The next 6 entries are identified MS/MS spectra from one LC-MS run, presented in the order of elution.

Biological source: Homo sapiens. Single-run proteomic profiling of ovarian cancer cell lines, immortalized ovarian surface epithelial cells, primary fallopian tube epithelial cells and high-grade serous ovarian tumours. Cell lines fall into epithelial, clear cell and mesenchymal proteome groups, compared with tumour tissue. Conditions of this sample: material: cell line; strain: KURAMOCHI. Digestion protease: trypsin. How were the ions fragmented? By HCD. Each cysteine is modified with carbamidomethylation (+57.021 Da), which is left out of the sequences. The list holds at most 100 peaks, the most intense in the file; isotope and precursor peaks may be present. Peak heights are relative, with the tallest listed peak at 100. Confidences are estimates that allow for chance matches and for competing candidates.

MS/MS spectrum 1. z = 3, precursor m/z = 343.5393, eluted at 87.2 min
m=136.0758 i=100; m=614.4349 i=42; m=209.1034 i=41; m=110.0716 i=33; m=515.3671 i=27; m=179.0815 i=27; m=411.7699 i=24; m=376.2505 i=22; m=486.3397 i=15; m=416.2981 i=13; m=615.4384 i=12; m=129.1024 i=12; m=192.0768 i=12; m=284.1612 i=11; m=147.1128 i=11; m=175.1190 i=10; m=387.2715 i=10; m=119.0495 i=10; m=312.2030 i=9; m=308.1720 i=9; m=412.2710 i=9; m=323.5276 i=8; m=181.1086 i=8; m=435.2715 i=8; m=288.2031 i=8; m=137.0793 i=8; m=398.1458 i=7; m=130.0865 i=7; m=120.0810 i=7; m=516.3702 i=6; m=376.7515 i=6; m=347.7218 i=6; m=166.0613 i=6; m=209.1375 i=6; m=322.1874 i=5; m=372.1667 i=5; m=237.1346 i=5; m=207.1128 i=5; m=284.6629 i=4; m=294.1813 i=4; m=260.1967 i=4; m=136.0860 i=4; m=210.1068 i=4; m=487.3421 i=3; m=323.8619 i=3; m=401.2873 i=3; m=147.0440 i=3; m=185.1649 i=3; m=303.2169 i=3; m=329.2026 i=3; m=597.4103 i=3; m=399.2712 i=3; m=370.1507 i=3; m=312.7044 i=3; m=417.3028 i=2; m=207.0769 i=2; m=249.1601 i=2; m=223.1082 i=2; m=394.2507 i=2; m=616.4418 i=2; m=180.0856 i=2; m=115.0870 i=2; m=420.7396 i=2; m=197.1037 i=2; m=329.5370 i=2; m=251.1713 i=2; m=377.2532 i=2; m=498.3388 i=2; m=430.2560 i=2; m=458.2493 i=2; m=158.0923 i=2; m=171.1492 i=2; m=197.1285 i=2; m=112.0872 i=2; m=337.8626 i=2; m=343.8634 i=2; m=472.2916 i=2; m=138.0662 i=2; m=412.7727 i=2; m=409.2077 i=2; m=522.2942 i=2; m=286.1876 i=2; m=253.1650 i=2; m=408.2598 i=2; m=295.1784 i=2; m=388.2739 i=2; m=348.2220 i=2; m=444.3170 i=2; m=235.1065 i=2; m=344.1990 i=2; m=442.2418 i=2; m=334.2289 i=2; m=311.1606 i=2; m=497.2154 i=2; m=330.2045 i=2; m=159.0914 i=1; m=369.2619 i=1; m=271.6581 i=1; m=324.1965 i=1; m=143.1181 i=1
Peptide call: (carb)-YAHVVLRK
Chance of being right: 99%
Stretches of unproven order: none
Peaks accounted for: 136.0758 -> Imm-Y, 614.4349 -> y5, 209.1034 -> int(AH), 110.0716 -> Imm-H, 515.3671 -> y4, 179.0815 -> a1, 411.7699 -> y7(2+), 376.2505 -> y6(2+), 416.2981 -> y3, 615.4384 -> y5 iso1, 129.1024 -> y1-H2O, 147.1128 -> y1, 308.1720 -> int(AHV), 412.2710 -> y7(2+) iso1, 181.1086 -> int(AH-CO), 137.0793 -> Imm-Y iso1, 130.0865 -> y1-NH3, 516.3702 -> y4 iso1, 376.7515 -> y6(2+) iso1, 237.1346 -> int(HV), 210.1068 -> int(AH) iso1, 303.2169 -> y2, 597.4103 -> y5-NH3, 399.2712 -> y3-NH3, 417.3028 -> y3 iso1, 207.0769 -> b1, 616.4418 -> y5 iso2, 180.0856 -> a1 iso1, 251.1713 -> y6(3+), 377.2532 -> y6(2+) iso2, 498.3388 -> y4-NH3, 112.0872 -> Imm-R-NH3, 337.8626 -> precursor-NH3(3+), 412.7727 -> y7(2+) iso2, 286.1876 -> y2-NH3, 369.2619 -> int(VLR)

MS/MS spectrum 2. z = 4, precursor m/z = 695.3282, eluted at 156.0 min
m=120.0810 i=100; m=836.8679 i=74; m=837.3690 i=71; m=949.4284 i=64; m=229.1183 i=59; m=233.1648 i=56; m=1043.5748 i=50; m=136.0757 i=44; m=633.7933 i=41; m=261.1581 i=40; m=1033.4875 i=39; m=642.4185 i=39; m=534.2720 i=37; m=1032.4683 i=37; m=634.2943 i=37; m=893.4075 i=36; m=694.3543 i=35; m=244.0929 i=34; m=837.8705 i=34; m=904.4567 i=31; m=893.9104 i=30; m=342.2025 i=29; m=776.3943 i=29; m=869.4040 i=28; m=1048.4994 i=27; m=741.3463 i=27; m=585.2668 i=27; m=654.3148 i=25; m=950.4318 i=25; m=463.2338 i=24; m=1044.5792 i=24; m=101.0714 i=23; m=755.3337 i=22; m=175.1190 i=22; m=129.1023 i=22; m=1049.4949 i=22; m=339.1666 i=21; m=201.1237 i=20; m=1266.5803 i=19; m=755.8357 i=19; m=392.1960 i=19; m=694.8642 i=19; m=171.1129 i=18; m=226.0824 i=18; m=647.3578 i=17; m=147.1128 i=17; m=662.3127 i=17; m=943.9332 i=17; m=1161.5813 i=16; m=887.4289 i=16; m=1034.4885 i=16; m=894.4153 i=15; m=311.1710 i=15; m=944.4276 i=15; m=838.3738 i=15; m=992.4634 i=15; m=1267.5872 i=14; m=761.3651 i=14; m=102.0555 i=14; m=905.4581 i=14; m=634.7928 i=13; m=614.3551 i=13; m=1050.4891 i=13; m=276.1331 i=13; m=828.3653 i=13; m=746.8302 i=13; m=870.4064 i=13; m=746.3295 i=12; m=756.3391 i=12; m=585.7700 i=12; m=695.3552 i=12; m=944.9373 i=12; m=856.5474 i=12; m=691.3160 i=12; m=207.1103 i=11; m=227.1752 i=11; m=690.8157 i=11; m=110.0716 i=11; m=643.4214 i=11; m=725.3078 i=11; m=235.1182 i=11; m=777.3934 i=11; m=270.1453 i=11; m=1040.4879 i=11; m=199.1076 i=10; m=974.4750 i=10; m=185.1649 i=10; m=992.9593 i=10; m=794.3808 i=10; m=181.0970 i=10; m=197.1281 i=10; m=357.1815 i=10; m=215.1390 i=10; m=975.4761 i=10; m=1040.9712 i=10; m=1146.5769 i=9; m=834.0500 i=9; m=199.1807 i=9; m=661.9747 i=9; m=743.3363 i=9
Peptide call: IFQGSFGGPTLYENPHYQSPNMHR selected as M+1
Chance of being right: 90%
Stretches of unproven order: I1-F2, Q3-G8, P20-H23
Peaks accounted for: 120.0810 -> Imm-F, 836.8679 -> y13(2+), 837.3690 -> y13(2+) iso1, 233.1648 -> a2, 136.0757 -> Imm-Y, 633.7933 -> y10(2+), 261.1581 -> b2, 1032.4683 -> y8, 634.2943 -> y10(2+) iso1, 893.4075 -> y14(2+), 244.0929 -> int(EN), 837.8705 -> y13(2+) iso2, 893.9104 -> y14(2+) iso1, 869.4040 -> y7, 741.3463 -> y6, 585.2668 -> y9(2+), 654.3148 -> y5, 101.0714 -> Imm-Q, 755.3337 -> y12(2+), 175.1190 -> y1, 1266.5803 -> y10, 755.8357 -> y12(2+) iso1, 171.1129 -> int(PT-CO), 226.0824 -> int(EN-H2O), 662.3127 -> y16(3+) iso1, 943.9332 -> y15(2+), 894.4153 -> y14(2+) iso2, 944.4276 -> y15(2+) iso1, 838.3738 -> y13(2+) iso3, 992.4634 -> y16(2+), 1267.5872 -> y10 iso1, 102.0555 -> Imm-E, 634.7928 -> y10(2+) iso2, 276.1331 -> int(FQ), 746.8302 -> y12-NH3(2+), 870.4064 -> y7 iso1, 746.3295 -> y12-H2O(2+), 756.3391 -> y12(2+) iso2, 585.7700 -> y9(2+) iso1, 944.9373 -> y15(2+) iso2, 691.3160 -> y11(2+) iso1, 690.8157 -> y11(2+), 110.0716 -> Imm-H, 235.1182 -> int(PH), 199.1076 -> int(PT), 974.4750 -> b10-H2O, 992.9593 -> y16(2+) iso1, 794.3808 -> b8, 181.0970 -> int(PT-H2O), 197.1281 -> int(TL-H2O), 215.1390 -> int(TL), 975.4761 -> b10-H2O iso1, 1040.9712 -> y18-NH3(2+), 661.9747 -> y16(3+)

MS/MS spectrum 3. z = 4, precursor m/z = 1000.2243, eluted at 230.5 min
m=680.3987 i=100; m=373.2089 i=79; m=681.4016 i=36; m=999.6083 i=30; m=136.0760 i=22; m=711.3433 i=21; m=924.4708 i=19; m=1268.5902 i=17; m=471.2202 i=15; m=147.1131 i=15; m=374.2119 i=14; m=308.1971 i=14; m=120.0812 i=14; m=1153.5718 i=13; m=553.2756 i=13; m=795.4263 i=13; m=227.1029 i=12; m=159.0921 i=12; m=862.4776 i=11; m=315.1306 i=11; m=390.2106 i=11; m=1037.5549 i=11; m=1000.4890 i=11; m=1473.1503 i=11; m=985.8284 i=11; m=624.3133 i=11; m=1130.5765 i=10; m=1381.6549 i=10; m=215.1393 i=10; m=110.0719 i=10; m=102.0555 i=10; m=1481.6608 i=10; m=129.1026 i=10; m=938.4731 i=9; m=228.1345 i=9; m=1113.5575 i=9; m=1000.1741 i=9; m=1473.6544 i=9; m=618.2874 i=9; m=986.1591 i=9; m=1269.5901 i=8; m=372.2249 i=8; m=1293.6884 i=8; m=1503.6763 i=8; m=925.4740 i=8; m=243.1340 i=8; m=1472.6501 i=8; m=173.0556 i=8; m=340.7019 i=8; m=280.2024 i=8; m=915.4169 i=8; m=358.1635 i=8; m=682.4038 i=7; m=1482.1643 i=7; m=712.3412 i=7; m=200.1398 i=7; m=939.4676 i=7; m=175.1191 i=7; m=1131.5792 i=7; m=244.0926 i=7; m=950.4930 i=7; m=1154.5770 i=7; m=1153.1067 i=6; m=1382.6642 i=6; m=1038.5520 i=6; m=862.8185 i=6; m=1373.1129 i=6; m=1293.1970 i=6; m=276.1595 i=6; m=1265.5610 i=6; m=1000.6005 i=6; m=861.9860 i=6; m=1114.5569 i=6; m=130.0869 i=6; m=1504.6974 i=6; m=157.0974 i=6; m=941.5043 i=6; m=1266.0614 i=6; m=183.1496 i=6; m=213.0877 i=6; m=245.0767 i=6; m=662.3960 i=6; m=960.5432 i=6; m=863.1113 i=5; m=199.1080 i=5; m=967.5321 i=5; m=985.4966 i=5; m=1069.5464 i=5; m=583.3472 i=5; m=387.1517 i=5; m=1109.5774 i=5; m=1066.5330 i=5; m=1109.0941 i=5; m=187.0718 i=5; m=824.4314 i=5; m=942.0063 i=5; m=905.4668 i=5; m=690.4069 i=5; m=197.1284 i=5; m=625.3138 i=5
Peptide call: QVLVHWGFYPDSYDTWVHSNDVDAEIEDPPIPEK
Chance of being right: 90%
Stretches of unproven order: Q1-V2, L3-Y9, P10-E25, P30-I31
Peaks accounted for: 680.3987 -> y6, 373.2089 -> y3, 681.4016 -> y6 iso1, 136.0760 -> Imm-Y, 924.4708 -> y8, 147.1131 -> y1, 374.2119 -> y3 iso1, 308.1971 -> int(PPI), 120.0812 -> Imm-F, 795.4263 -> y7, 227.1029 -> int(PE), 159.0921 -> Imm-W, 1037.5549 -> y9, 1473.1503 -> b25-NH3(2+) iso1, 1130.5765 -> b9, 215.1393 -> int(EI-CO), 110.0719 -> Imm-H, 102.0555 -> Imm-E, 129.1026 -> y1-H2O, 228.1345 -> b2, 1113.5575 -> b9-NH3, 1473.6544 -> b25-NH3(2+) iso2, 925.4740 -> y8 iso1, 243.1340 -> int(EI), 1472.6501 -> b25-NH3(2+), 340.7019 -> y6(2+), 358.1635 -> int(IED), 682.4038 -> y6 iso2, 200.1398 -> a2, 1131.5792 -> b9 iso1, 950.4930 -> b8-NH3, 1038.5520 -> y9 iso1, 276.1595 -> y2, 1265.5610 -> b21-NH3(2+), 1114.5569 -> b9-NH3 iso1, 130.0869 -> y1-NH3, 1266.0614 -> b21-NH3(2+) iso1, 213.0877 -> int(PD), 245.0767 -> int(ED), 662.3960 -> y6-H2O, 199.1080 -> int(PE-CO), 583.3472 -> y5, 187.0718 -> int(DA)

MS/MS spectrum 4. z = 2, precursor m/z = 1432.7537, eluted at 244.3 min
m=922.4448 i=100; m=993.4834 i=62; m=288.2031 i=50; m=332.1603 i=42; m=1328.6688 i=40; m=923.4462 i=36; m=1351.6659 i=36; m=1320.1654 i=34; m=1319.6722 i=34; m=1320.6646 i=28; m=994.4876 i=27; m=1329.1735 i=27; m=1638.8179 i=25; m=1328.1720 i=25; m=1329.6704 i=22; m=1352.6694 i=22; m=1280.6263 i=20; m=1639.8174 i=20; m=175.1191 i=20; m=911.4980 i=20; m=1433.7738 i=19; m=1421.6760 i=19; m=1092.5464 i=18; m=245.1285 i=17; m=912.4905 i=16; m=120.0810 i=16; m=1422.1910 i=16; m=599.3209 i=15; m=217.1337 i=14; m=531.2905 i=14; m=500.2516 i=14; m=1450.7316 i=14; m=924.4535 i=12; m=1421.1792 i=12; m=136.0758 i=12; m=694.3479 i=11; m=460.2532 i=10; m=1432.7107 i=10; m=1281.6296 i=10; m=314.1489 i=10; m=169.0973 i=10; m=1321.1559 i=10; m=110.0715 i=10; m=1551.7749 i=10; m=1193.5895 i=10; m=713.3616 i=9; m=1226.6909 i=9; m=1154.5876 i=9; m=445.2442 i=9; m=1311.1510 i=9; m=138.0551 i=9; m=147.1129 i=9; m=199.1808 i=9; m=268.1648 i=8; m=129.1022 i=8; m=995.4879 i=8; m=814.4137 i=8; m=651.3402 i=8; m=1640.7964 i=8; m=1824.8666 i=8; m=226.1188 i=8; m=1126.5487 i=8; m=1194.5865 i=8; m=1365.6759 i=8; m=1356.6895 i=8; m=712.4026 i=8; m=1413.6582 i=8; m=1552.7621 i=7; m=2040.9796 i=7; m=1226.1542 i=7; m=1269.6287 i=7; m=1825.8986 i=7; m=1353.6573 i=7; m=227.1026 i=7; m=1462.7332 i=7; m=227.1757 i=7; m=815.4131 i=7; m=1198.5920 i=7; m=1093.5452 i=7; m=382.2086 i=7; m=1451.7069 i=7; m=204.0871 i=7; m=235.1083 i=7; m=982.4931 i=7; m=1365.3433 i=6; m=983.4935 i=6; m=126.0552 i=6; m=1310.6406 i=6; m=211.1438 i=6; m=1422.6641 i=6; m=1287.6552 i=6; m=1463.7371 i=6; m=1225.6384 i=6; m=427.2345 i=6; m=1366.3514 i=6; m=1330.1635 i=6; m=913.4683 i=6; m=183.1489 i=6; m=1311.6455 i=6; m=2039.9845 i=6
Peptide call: LIPFSPAVNTSVSTVASTVAPMYAGDLR
Chance of being right: 99%
Stretches of unproven order: P3-V8, N9-V12, P21-M22, G25-D26
Peaks accounted for: 922.4448 -> y8, 993.4834 -> y9, 288.2031 -> y2, 332.1603 -> int(PFS), 923.4462 -> y8 iso1, 1351.6659 -> y13, 1320.1654 -> y26(2+) iso1, 1319.6722 -> y26(2+), 1320.6646 -> y26(2+) iso2, 994.4876 -> y9 iso1, 1638.8179 -> y16, 1352.6694 -> y13 iso1, 1280.6263 -> y12, 1639.8174 -> y16 iso1, 175.1191 -> y1, 1092.5464 -> y10, 245.1285 -> int(PF), 120.0810 -> Imm-F, 599.3209 -> int(PFSPAV), 217.1337 -> int(PF-CO), 531.2905 -> y5, 500.2516 -> int(PFSPA), 1450.7316 -> y14, 924.4535 -> y8 iso2, 136.0758 -> Imm-Y, 694.3479 -> y6, 460.2532 -> y4, 1281.6296 -> y12 iso1, 314.1489 -> int(PFS-H2O), 169.0973 -> int(PA), 1321.1559 -> y26(2+) iso3, 1551.7749 -> y15, 1193.5895 -> y11, 1226.6909 -> b12, 445.2442 -> int(IPFS), 1311.1510 -> y26-H2O(2+) iso1, 199.1808 -> a2, 268.1648 -> int(PAV), 995.4879 -> y9 iso2, 1194.5865 -> y11 iso1, 2040.9796 -> y20 iso1, 227.1757 -> b2, 1093.5452 -> y10 iso1, 382.2086 -> int(PAVN), 235.1083 -> int(FS), 1310.6406 -> y26-H2O(2+), 211.1438 -> int(IP), 183.1489 -> int(IP-CO), 1311.6455 -> y26-H2O(2+) iso2, 2039.9845 -> y20

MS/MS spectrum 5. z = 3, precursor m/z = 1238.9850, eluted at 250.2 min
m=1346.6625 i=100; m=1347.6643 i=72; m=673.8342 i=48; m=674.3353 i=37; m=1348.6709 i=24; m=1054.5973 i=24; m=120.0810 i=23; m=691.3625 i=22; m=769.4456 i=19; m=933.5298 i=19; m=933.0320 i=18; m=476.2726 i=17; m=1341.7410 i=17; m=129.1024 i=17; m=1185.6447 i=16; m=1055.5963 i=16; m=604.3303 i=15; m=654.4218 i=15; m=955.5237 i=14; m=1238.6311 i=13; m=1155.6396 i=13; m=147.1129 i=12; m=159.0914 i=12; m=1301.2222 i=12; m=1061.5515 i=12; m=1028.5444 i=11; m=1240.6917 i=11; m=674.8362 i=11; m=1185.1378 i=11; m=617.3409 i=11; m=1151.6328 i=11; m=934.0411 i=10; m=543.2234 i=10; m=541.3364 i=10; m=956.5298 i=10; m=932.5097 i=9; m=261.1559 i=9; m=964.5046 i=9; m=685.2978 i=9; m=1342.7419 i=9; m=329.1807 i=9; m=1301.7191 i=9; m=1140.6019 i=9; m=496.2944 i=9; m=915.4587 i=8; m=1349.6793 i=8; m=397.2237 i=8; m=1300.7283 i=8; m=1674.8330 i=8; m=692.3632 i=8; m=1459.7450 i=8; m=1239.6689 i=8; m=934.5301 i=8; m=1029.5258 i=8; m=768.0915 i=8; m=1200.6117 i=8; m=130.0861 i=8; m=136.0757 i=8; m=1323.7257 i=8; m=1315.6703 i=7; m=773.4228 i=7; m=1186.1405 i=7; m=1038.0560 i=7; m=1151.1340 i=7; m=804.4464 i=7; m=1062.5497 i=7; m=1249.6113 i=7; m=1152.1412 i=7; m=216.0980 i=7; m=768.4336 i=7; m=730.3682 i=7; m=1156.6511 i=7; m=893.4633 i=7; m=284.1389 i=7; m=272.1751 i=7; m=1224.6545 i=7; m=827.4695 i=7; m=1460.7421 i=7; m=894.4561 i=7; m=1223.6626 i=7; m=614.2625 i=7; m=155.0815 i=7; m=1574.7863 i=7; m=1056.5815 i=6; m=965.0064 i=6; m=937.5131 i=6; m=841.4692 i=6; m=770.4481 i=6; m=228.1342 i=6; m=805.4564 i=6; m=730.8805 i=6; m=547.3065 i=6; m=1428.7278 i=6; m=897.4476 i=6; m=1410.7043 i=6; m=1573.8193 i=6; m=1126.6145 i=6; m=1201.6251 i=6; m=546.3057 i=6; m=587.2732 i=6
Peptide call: KIDALLDWVTSVGSSGGQLLTNLPGMEQLSGASLEK
Chance of being right: 99%
Stretches of unproven order: K1-L5, S11-V12, G13-L19, T21-N22, G25-M26, S33-E35
Peaks accounted for: 1346.6625 -> y13, 1347.6643 -> y13 iso1, 673.8342 -> y13(2+), 674.3353 -> y13(2+) iso1, 1348.6709 -> y13 iso2, 1054.5973 -> b9, 691.3625 -> y7, 769.4456 -> b7, 476.2726 -> y4, 1341.7410 -> b12, 129.1024 -> y1-H2O, 1185.6447 -> b23(2+) iso1, 1055.5963 -> b9 iso1, 604.3303 -> y6, 654.4218 -> b6, 955.5237 -> b8, 1155.6396 -> b10, 147.1129 -> y1, 159.0914 -> Imm-W, 1061.5515 -> y10, 674.8362 -> y13(2+) iso2, 1185.1378 -> b23(2+), 543.2234 -> int(PGMEQ), 541.3364 -> b5, 956.5298 -> b8 iso1, 932.5097 -> y9, 964.5046 -> b19(2+), 1342.7419 -> b12 iso1, 329.1807 -> int(LTN), 1349.6793 -> y13 iso3, 1674.8330 -> y16, 692.3632 -> y7 iso1, 1459.7450 -> y14, 130.0861 -> y1-NH3, 1323.7257 -> b12-H2O, 1186.1405 -> b23(2+) iso2, 804.4464 -> y8, 1062.5497 -> y10 iso1, 1249.6113 -> y12, 216.0980 -> int(TN), 730.3682 -> y14(2+), 1156.6511 -> b10 iso1, 1224.6545 -> b11-H2O, 1460.7421 -> y14 iso1, 155.0815 -> int(PG), 965.0064 -> b19(2+) iso1, 937.5131 -> b8-H2O, 770.4481 -> b7 iso1, 228.1342 -> int(NL), 805.4564 -> y8 iso1, 547.3065 -> y5

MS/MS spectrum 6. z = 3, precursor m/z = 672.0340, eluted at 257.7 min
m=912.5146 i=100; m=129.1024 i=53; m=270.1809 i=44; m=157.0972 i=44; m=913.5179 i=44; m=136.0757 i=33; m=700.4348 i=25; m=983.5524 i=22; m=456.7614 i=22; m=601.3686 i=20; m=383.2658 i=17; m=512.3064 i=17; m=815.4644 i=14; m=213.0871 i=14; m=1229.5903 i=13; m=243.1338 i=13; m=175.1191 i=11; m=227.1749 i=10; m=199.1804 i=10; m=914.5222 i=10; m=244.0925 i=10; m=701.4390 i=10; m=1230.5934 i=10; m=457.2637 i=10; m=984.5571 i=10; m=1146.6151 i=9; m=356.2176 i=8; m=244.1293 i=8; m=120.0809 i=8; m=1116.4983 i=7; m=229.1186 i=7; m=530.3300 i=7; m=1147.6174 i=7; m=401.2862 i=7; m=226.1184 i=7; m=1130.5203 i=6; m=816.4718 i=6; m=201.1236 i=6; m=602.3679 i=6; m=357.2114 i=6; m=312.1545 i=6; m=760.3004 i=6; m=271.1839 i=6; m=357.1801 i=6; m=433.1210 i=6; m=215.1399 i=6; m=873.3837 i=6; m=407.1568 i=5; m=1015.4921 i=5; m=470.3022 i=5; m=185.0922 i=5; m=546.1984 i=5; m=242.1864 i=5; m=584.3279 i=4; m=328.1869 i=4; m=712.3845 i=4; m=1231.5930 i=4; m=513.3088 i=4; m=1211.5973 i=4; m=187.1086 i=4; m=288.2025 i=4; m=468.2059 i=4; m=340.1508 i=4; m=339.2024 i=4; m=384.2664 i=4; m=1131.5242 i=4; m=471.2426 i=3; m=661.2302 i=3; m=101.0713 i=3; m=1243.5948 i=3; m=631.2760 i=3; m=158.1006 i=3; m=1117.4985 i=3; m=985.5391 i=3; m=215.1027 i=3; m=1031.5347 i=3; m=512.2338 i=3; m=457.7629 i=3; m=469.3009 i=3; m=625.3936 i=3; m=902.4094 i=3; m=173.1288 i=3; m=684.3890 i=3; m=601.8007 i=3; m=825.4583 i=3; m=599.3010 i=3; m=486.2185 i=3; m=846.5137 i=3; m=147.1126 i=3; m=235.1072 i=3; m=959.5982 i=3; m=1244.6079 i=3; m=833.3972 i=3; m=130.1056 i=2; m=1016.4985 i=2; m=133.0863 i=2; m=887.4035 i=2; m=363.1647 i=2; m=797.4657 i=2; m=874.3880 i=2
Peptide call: (carb)-LLLELDQYAPDVAELIR
Chance of being right: 99%
Stretches of unproven order: D6-Q7
Peaks accounted for: 912.5146 -> y8, 129.1024 -> a1, 270.1809 -> b2, 157.0972 -> b1, 913.5179 -> y8 iso1, 136.0757 -> Imm-Y, 700.4348 -> y6, 983.5524 -> y9, 456.7614 -> y8(2+), 601.3686 -> y5, 383.2658 -> b3, 512.3064 -> b4, 815.4644 -> y7, 213.0871 -> int(PD), 243.1338 -> int(LE), 175.1191 -> y1, 227.1749 -> int(LL), 199.1804 -> int(LL-CO), 914.5222 -> y8 iso2, 244.0925 -> int(DQ), 701.4390 -> y6 iso1, 457.2637 -> y8(2+) iso1, 984.5571 -> y9 iso1, 1146.6151 -> y10, 356.2176 -> int(LLE), 229.1186 -> int(LD), 530.3300 -> y4, 1147.6174 -> y10 iso1, 401.2862 -> y3, 816.4718 -> y7 iso1, 201.1236 -> int(LD-CO), 602.3679 -> y5 iso1, 312.1545 -> int(PDV), 271.1839 -> b2 iso1, 215.1399 -> int(LE-CO), 407.1568 -> int(DQY), 185.0922 -> int(PD-CO), 242.1864 -> a2, 513.3088 -> b4 iso1, 187.1086 -> int(DV-CO), 288.2025 -> y2, 384.2664 -> b3 iso1, 471.2426 -> int(LELD), 101.0713 -> Imm-Q, 158.1006 -> b1 iso1, 215.1027 -> int(DV), 1031.5347 -> b8, 512.2338 -> int(PDVAE), 457.7629 -> y8(2+) iso2, 469.3009 -> int(LLEL), 625.3936 -> b5, 486.2185 -> int(ELDQ), 235.1072 -> int(YA), 130.1056 -> a1 iso1, 363.1647 -> int(QYA)